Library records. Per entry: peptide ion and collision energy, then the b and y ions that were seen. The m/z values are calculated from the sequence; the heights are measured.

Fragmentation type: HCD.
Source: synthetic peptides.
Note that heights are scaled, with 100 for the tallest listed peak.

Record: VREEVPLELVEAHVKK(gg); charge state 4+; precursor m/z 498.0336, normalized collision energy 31
256.177  2 [b2]
257.635  4 [b4(2+)]
261.156  10 [y1]
307.169  3 [b5(2+)]
313.193  3 [y4(2+)]
348.711  5 [y5(2+)]
355.695  15 [b6(2+)]
385.219  3 [b3]
389.251  12 [y2]
412.237  1 [b7(2+)]
413.233  8 [y6(2+)]
459.601  30 [y11(3+)]
462.767  17 [y7(2+)]
476.759  2 [b8(2+)]
488.319  9 [y3]
514.262  75 [b4]
519.309  20 [y8(2+)]
583.830  36 [y9(2+)]
613.330  100 [b5]
625.378  12 [y4]
640.372  18 [y10(2+)]
688.898  20 [y11(2+)]
696.415  13 [y5]
751.404  1 [b13(2+)]
823.467  8 [b7]
825.458  18 [y6]
924.526  9 [y7]
952.510  5 [b8]
1037.610  4 [y8]
1166.653  2 [y9]

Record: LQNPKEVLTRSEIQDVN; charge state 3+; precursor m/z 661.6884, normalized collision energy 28
133.061  35 [y1]
232.129  4 [y2]
242.150  7 [b2]
356.193  4 [b3]
475.215  1 [y4]
590.346  1 [b10(2+)]
698.383  11 [b12(2+)]
754.925  19 [b13(2+)]
809.452  2 [b7]
818.954  14 [b14(2+)]
876.468  100 [b15(2+)]
926.002  38 [b16(2+)]

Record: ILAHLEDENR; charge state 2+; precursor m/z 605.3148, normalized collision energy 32
175.119  9 [y1]
227.175  27 [b2]
289.162  19 [y2]
298.213  4 [b3]
418.204  20 [y3]
435.271  19 [b4]
456.712  100 [y7(2+)]
492.231  70 [y8(2+)]
533.231  13 [y4]
548.355  8 [b5]
548.773  36 [y9(2+)]
662.274  52 [y5]
677.398  3 [b6]
775.358  84 [y6]
792.425  4 [b7]
912.417  33 [y7]
921.468  4 [b8]
983.454  54 [y8]
1035.510  1 [b9]
1096.538  5 [y9]

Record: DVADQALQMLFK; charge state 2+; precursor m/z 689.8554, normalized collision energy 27
147.113  20 [y1]
215.103  92 [b2]
286.140  28 [b3]
294.181  41 [y2]
401.167  13 [b4]
407.265  19 [y3]
489.776  10 [y8(2+)]
529.225  9 [b5]
538.306  40 [y4]
582.808  8 [y10(2+)]
600.262  19 [b6]
666.364  45 [y5]
713.346  11 [b7]
779.448  70 [y6]
841.405  4 [b8]
850.486  88 [y7]
972.445  9 [b9]
978.544  45 [y8]
1085.530  3 [b10]
1093.571  76 [y9]
1164.608  100 [y10]

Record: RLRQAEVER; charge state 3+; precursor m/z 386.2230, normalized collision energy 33
175.119  100 [y1]
202.119  3 [y3(2+)]
270.192  3 [b2]
277.680  8 [b4(2+)]
304.162  21 [y2]
313.198  10 [b5(2+)]
377.720  78 [b6(2+)]
403.230  52 [y3]
426.294  21 [b3]
427.254  18 [b7(2+)]
491.775  26 [b8(2+)]
500.780  25 [y8(2+)]
532.273  39 [y4]
603.310  37 [y5]
625.389  2 [b5]
731.368  8 [y6]
754.432  4 [b6]